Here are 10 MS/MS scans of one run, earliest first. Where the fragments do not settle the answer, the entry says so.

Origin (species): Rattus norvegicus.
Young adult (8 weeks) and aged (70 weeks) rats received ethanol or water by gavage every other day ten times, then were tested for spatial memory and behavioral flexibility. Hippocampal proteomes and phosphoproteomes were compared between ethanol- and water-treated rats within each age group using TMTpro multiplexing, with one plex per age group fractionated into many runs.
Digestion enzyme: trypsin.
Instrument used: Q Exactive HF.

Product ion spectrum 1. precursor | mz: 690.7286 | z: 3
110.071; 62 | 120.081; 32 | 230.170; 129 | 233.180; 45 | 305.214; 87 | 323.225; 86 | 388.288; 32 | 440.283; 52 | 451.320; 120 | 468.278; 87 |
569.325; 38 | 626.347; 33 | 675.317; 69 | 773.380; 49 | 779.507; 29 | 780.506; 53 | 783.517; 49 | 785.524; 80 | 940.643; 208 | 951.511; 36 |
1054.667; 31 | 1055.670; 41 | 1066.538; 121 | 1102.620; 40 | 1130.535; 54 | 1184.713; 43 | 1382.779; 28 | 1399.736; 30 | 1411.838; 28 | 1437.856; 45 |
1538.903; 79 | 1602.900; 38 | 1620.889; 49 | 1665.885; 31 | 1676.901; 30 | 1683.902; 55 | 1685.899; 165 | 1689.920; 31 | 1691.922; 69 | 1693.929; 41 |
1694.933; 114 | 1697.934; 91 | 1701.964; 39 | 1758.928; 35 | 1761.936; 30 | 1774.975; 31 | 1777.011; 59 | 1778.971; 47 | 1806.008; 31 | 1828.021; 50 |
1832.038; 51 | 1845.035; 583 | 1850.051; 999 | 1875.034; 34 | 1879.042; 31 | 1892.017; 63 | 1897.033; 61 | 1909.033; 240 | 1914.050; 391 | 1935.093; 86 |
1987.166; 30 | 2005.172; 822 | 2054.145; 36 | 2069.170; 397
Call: (tmtpro)-YTGM(ox)LEDGK(tmtpro)K(tmtpro) (prob. 0.90)
Peak annotations: 305.214 cleaved tag, 440.283 a1, 451.320 y1, 468.278 b1, 569.325 b2, 626.347 b3, 773.380 b4, 940.643 y3, 951.511 b6-CH4SO, 1055.670 y4, 1066.538 b7-CH4SO, 1130.535 b7, 1184.713 y5, 1437.856 y8-CH4SO, 1538.903 y9-CH4SO, 1602.900 y9

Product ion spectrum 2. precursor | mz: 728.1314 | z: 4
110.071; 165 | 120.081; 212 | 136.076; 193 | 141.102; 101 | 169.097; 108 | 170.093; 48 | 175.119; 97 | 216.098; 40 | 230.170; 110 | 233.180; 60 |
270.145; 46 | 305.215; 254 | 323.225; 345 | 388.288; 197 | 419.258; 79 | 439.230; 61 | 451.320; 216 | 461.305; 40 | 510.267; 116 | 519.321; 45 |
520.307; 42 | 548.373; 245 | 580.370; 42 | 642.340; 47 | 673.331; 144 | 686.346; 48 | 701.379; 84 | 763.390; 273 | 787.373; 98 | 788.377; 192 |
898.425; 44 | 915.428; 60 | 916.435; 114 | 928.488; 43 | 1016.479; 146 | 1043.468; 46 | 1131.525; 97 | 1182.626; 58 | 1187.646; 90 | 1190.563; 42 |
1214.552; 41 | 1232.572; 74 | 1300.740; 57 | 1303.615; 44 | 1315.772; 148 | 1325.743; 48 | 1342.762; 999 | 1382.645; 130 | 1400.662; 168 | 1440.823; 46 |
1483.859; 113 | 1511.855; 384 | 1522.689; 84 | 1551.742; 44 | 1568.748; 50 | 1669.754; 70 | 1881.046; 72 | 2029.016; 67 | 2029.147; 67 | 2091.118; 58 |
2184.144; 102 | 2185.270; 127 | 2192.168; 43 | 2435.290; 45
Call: (tmtpro)-NTQN(deam)FK(tmtpro)PAPATNTQNYATYR (prob. 0.85); or (tmtpro)-NTQNFK(tmtpro)PAPATN(deam)TQNYATYR (prob. 0.05)
The fragments leave the site open.
Peak annotations for the first candidate: 120.081 imm. F, 136.076 imm. Y, 175.119 y1, 270.145 PAT internal, 305.215 cleaved tag, 419.258 b1, 439.230 y3, 510.267 y4, 520.307 b2, 673.331 y5, 763.390 b4, 787.373 y6, 915.428 y7, 1016.479 y8, 1214.552 y10-NH3, 1325.743 b6-NH3, 1342.762 b6, 1382.645 y12-NH3

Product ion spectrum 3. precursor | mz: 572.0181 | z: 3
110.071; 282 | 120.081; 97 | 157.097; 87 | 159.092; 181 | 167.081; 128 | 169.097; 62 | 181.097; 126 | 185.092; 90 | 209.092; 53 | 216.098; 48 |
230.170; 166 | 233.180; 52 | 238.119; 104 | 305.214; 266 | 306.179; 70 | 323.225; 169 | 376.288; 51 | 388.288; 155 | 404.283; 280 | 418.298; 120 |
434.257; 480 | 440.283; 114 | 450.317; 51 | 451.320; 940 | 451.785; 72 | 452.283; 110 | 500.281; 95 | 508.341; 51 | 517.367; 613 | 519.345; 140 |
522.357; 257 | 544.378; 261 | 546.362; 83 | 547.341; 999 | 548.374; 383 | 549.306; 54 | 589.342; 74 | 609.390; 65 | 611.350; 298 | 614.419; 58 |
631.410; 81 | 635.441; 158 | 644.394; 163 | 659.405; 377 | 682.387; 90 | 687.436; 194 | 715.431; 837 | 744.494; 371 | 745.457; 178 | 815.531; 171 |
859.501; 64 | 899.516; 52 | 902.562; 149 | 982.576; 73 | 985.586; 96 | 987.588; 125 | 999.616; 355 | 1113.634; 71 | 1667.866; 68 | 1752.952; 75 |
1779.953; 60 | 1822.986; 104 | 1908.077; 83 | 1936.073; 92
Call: (tmtpro)-EIPAPSALT(-h2o)PK(tmtpro) (prob. 0.90)
Peak annotations: 157.097 PS-CO internal, 167.081 PS-H2O internal, 169.097 PA internal, 181.097 T(-h2o)P internal, 185.092 PS internal, 305.214 cleaved tag, 434.257 b1, 451.320 y1, 451.785 y6++, 519.345 a2, 547.341 b2, 548.374 y2, 549.306 PSALT(-h2o)P internal, 631.410 y3, 644.394 b3, 687.436 a4, 715.431 b4, 744.494 y4, 815.531 y5, 899.516 b6, 902.562 y6, 999.616 y7

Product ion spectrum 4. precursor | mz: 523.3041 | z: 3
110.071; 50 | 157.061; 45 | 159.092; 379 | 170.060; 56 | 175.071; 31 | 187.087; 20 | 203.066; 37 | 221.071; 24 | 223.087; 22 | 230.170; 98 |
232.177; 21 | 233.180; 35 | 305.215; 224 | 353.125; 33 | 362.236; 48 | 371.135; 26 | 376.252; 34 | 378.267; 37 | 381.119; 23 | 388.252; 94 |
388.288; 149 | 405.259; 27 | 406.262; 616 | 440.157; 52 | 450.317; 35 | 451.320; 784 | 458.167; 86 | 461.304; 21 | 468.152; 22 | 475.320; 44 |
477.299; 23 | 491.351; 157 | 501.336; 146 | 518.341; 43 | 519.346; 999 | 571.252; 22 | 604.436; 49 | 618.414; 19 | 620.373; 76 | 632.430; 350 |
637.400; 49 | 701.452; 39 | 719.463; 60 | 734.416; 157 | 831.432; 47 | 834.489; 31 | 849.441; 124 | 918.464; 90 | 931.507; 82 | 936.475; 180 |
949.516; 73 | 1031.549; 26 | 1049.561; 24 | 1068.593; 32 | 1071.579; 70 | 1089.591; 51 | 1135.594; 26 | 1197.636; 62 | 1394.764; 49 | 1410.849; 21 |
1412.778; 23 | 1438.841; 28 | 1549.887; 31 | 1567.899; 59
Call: (tmtpro)-TILSDD(-h2o)WK(tmtpro) (prob. 0.90)
Peak annotations: 159.092 imm. W, 175.071 SD-CO internal, 203.066 SD internal, 305.215 cleaved tag, 378.267 a1, 406.262 b1, 451.320 y1, 491.351 a2, 501.336 b2-H2O, 519.346 b2, 604.436 a3, 620.373 y2-NH3, 632.430 b3, 637.400 y2, 701.452 b4-H2O, 719.463 b4, 734.416 y3, 831.432 y4-H2O, 834.489 b5, 849.441 y4, 918.464 y5-H2O, 931.507 b6, 936.475 y5, 1031.549 y6-H2O, 1049.561 y6, 1567.899 parent

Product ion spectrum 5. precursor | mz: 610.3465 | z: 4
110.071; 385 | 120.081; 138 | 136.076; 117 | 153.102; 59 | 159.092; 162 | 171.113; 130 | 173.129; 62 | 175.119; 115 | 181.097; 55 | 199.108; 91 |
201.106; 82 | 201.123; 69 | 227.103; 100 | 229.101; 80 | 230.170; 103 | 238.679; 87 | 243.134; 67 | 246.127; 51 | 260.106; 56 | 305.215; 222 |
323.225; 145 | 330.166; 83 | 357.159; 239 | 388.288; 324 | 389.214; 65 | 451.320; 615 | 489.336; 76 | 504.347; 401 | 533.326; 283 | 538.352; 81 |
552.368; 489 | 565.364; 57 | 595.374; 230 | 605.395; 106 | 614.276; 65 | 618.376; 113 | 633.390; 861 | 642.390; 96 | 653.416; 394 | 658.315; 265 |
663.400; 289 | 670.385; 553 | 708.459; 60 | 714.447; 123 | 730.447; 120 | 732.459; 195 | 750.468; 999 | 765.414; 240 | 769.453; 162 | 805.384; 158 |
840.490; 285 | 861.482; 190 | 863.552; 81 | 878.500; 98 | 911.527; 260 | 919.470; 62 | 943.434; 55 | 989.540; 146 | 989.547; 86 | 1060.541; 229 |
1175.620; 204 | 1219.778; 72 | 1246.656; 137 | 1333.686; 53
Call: K(tmtpro)AEPMQWASLELPTTK(tmtpro) (prob. 0.99)
Peak annotations: 159.092 imm. W, 171.113 PT-CO internal, 173.129 SL-CO internal, 181.097 PT-H2O internal, 199.108 PT internal, 201.106 PM-CO internal, 201.123 SL internal, 227.103 EP internal, 229.101 PM internal, 243.134 LE internal, 260.106 MQ internal, 305.215 cleaved tag, 330.166 SLE internal, 357.159 PMQ internal, 451.320 y1, 504.347 b2, 552.368 y2, 605.395 a3, 614.276 PMQWA internal, 633.390 b3, 653.416 y3, 730.447 b4, 732.459 y4-H2O, 750.468 y4, 861.482 b5, 863.552 y5, 989.540 b6, 1175.620 b7, 1246.656 b8, 1333.686 b9

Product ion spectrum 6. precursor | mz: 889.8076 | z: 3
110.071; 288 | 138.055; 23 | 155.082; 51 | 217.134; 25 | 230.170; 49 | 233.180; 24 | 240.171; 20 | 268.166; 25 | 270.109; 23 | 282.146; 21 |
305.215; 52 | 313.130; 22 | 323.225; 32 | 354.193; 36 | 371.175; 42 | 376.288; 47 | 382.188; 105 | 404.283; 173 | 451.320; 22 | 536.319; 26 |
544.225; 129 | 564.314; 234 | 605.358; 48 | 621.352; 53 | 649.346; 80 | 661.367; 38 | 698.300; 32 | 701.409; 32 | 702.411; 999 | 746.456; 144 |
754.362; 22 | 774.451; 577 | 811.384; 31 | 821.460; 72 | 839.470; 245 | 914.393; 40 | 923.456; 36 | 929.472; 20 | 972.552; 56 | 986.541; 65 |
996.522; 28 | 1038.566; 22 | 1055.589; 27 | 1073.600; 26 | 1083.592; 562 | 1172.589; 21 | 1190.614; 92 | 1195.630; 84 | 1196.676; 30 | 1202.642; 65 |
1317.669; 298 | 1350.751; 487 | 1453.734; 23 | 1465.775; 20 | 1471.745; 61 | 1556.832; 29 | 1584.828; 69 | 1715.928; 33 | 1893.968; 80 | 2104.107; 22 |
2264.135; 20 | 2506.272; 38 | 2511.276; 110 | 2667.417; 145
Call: (tmtpro)-VC(cam)PLPTTEDPGLPFHPN(-nh3)GK(tmtpro) (prob. 0.75); or anything else (prob. 0.25)
Peak annotations: 110.071 imm. H, 155.082 PG internal, 268.166 PGL internal, 270.109 DPG internal, 305.215 cleaved tag, 371.175 C(cam)PL internal, 376.288 a1, 382.188 PFH internal, 404.283 b1, 451.320 y1, 536.319 a2, 544.225 PTTED internal, 564.314 b2, 605.358 y3, 649.346 PGLPFH internal, 661.367 b3, 702.411 y4, 746.456 a4, 774.451 b4, 839.470 y5, 972.552 b6, 986.541 y6, 1055.589 b7-H2O, 1073.600 b7, 1083.592 y7, 1196.676 y8, 1202.642 b8, 1317.669 b9, 1350.751 y10, 1453.734 b11-H2O, 1465.775 y11, 1471.745 b11, 1556.832 a12, 1584.828 b12, 1893.968 y15, 2104.107 y17, 2264.135 y18, 2667.417 parent

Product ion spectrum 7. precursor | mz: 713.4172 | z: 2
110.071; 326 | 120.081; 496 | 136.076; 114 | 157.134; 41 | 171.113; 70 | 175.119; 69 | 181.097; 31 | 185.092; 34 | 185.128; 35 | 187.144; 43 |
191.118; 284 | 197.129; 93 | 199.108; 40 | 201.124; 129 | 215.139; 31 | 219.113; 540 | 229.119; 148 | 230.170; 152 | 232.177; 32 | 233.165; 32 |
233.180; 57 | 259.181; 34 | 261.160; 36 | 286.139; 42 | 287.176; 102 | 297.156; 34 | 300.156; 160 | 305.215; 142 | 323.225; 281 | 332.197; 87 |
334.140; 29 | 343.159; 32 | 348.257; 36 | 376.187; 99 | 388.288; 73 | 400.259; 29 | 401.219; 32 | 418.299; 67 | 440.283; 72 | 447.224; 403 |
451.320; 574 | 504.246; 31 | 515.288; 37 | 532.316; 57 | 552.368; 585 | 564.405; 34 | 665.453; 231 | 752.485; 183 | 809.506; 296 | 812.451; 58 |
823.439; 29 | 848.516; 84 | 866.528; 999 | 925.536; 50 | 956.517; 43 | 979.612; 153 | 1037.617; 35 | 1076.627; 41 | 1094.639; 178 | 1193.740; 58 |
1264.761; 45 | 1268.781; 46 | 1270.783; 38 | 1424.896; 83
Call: FAIDIGGSLTK(tmtpro) (prob. 0.99)
Peak annotations: 120.081 imm. F, 157.134 AI-CO internal, 171.113 IG internal, 185.128 AI internal, 187.144 LT-CO internal, 191.118 a2, 197.129 LT-H2O internal, 201.124 SL internal, 215.139 LT internal, 219.113 b2, 229.119 ID internal, 286.139 DIG internal, 300.156 AID internal, 305.215 cleaved tag, 332.197 b3, 343.159 DIGG internal, 447.224 b4, 451.320 y1, 552.368 y2, 665.453 y3, 752.485 y4, 809.506 y5, 848.516 y6-H2O, 866.528 y6, 979.612 y7, 1076.627 y8-H2O, 1094.639 y8

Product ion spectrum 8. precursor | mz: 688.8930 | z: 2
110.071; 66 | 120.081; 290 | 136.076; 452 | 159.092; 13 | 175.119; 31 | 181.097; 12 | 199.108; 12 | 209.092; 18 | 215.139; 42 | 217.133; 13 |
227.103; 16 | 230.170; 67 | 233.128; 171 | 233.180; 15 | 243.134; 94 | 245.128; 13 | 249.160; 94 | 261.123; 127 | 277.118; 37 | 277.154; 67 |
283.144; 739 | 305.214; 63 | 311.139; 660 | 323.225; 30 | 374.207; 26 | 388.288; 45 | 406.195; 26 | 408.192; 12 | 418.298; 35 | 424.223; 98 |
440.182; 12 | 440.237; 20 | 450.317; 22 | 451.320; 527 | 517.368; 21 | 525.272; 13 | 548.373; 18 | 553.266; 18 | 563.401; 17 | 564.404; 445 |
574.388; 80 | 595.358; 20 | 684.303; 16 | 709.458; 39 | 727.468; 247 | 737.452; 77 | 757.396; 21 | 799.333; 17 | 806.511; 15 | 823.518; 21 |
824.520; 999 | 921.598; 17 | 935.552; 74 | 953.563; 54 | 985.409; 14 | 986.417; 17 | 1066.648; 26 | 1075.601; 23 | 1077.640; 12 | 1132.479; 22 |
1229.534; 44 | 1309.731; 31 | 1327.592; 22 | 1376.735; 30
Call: FYLEPYLK(tmtpro) (prob. 0.99)
Peak annotations: 120.081 imm. F, 136.076 imm. Y, 199.108 EP-CO internal, 209.092 EP-H2O internal, 215.139 LE-CO internal, 227.103 EP internal, 233.128 PY-CO internal, 243.134 LE internal, 249.160 YL-CO internal, 261.123 PY internal, 277.154 YL internal, 283.144 a2, 305.214 cleaved tag, 311.139 b2, 374.207 PYL internal, 406.195 YLE internal, 424.223 b3, 451.320 y1, 525.272 a4, 553.266 b4, 564.404 y2, 709.458 y3-H2O, 727.468 y3, 806.511 y4-H2O, 824.520 y4, 935.552 y5-H2O, 953.563 y5, 1066.648 y6

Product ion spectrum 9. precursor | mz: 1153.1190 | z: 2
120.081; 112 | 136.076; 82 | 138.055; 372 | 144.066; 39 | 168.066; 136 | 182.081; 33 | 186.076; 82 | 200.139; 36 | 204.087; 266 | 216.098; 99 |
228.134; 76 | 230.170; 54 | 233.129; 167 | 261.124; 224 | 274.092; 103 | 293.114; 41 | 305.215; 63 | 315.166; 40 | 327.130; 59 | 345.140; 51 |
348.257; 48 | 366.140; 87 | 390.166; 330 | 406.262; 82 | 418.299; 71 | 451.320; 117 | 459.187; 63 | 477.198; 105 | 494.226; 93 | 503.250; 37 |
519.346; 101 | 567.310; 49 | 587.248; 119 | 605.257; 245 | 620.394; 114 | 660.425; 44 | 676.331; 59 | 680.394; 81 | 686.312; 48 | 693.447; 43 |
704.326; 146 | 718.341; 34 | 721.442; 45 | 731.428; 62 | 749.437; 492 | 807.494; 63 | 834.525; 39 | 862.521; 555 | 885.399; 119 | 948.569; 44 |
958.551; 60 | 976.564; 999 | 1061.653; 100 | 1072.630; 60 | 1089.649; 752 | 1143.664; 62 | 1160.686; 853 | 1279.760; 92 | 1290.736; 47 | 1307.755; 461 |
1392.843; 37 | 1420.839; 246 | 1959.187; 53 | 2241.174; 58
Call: (tmtpro)-TLTEINIAFLPYESQVY (prob. 0.99)
Peak annotations: 120.081 imm. F, 136.076 imm. Y, 182.081 y1, 200.139 IN-CO internal, 216.098 SQ internal, 228.134 IN internal, 233.129 PY-CO internal, 261.124 PY internal, 293.114 YE internal, 305.215 cleaved tag, 315.166 SQV internal, 327.130 ESQ-H2O internal, 345.140 ESQ internal, 390.166 PYE internal, 406.262 b1, 477.198 PYES internal, 503.250 LPYE internal, 519.346 b2, 605.257 PYESQ internal, 620.394 b3, 704.326 PYESQV internal, 721.442 a4, 731.428 b4-H2O, 749.437 b4, 834.525 a5, 862.521 b5, 885.399 y7, 948.569 a6, 958.551 b6-H2O, 976.564 b6, 1061.653 a7, 1072.630 b7-NH3, 1089.649 b7, 1143.664 b8-NH3, 1160.686 b8, 1279.760 a9, 1290.736 b9-NH3, 1307.755 b9, 1392.843 a10, 1420.839 b10

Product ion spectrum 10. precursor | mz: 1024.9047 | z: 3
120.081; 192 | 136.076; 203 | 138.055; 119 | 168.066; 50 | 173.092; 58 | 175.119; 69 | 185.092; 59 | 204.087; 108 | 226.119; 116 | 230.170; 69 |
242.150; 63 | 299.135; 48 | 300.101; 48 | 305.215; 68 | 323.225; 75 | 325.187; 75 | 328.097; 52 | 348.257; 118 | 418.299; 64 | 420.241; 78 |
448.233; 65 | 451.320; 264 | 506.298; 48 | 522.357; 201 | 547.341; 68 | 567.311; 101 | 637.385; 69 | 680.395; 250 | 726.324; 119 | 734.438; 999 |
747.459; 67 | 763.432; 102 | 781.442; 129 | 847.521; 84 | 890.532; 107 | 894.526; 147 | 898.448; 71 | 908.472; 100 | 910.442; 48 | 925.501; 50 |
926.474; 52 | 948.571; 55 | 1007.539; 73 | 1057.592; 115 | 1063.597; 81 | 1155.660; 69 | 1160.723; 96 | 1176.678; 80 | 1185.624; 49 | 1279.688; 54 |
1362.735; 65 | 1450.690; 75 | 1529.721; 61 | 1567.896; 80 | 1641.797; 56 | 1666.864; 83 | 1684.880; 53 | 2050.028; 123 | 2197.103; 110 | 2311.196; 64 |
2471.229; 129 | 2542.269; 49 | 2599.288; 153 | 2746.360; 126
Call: QLVDLENLVSSVASQTLVLDTLPDAK(tmtpro) (prob. 0.90)
Peak annotations: 242.150 b2, 305.215 cleaved tag, 451.320 y1, 522.357 y2, 637.385 y3, 734.438 y4, 847.521 y5, 908.472 b8-NH3, 925.501 b8, 948.571 y6, 1007.539 b9-NH3, 1063.597 y7, 1176.678 y8, 1279.688 b12-H2O, 1666.864 b16-H2O, 1684.880 b16